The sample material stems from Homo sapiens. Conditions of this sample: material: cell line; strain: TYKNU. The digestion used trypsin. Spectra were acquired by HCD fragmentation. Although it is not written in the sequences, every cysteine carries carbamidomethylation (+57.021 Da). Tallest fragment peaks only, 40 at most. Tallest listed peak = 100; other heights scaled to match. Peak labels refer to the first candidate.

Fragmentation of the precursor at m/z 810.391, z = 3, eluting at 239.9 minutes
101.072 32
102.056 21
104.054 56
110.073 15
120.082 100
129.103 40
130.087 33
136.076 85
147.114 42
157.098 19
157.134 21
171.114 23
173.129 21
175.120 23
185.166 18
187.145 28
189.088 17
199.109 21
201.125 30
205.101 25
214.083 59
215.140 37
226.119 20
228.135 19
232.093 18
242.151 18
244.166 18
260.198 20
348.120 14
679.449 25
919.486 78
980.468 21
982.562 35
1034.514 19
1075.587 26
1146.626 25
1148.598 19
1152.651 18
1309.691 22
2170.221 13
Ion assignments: 147.11 [y1], 260.20 [y2], 187.15 [y3++], 1075.59 [y9], 1146.63 [y10], 1309.69 [y11], 919.49 [y16++], 232.09 [b2], 129.10 [y1-H2O], 130.09 [y1-NH3], 214.08 [b2-H2O], 171.11 [int(PT-CO)], 173.13 [int(SL-CO)], 199.11 [int(PT)], 201.13 [int(SL)], 101.07 [imm(Q)], 104.05 [imm(M)], 110.07 [imm(H)], 120.08 [imm(F)], 136.08 [imm(Y)]
Likeliest peptide: [Carbamyl]-STMDNPTTTQYASLMHSFILK, highly likely
Monoisotopic mass: 2428.1403 Da | Intensity explained: 65% | Cleavages seen: 8 of 20 | Organism: Homo sapiens | Order not shown by the fragments: S1-T2, M3-N5, P6-Q10, S13-F18